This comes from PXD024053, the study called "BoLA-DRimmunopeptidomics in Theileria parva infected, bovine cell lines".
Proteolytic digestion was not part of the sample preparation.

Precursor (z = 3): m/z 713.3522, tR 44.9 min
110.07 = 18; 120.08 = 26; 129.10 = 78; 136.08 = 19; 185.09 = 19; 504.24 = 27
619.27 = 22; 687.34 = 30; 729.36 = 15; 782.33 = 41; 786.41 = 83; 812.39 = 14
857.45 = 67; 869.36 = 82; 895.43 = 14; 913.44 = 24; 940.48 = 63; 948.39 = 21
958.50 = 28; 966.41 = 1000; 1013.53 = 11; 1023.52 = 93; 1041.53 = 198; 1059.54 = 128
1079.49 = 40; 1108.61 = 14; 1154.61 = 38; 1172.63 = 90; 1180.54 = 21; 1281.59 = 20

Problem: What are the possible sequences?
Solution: KPPSYNVATTLPSYDEAER
Certainty: confident

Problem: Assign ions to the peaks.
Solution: 504.24: y4, 619.27: y5, 782.33: y6, 869.36: y7, 966.41: y8, 1079.49: y9, 1180.54: y10, 1281.59: y11, 687.34: b6, 786.41: b7, 857.45: b8, 958.50: b9, 1059.54: b10, 1172.63: b11, 948.39: y8-H2O, 940.48: b9-H2O, 1041.53: b10-H2O, 1154.61: b11-H2O, 185.09: internal PS, 136.08: imm. Y